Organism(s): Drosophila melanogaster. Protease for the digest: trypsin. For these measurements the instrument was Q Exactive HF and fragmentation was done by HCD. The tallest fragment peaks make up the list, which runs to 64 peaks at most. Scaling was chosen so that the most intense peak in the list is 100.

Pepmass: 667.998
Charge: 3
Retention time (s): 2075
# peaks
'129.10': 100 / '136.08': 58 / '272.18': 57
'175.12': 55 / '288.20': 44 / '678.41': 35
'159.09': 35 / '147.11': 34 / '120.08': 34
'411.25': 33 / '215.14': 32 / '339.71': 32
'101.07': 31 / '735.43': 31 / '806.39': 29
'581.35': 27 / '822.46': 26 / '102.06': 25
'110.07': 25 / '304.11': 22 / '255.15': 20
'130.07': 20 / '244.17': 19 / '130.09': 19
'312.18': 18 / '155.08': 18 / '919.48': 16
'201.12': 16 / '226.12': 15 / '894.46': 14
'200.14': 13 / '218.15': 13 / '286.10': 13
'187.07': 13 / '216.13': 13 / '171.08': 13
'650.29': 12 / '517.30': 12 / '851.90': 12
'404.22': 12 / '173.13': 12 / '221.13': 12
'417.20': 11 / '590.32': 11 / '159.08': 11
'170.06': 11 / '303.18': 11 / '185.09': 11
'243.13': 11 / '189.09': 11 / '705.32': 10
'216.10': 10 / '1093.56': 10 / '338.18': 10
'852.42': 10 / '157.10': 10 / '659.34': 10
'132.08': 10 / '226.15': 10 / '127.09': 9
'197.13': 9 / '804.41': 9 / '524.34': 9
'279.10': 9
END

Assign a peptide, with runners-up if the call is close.
  WISKEEYDESGPGIVHR, confident, 99%

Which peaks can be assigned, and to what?
| m/z | ion |
|---|---|
| 102.06 | immonium E |
| 110.07 | immonium H |
| 136.08 | immonium Y |
| 159.09 | immonium W |
| 175.12 | y_1 |
| 272.18 | a_2 |
| 312.18 | y_2 |
| 339.71 | y_6++ |
| 411.25 | y_3 |
| 524.34 | y_4 |
| 581.35 | y_5 |
| 678.41 | y_6 |
| 735.43 | y_7 |
| 822.46 | y_8 |
| 851.90 | y_15++ |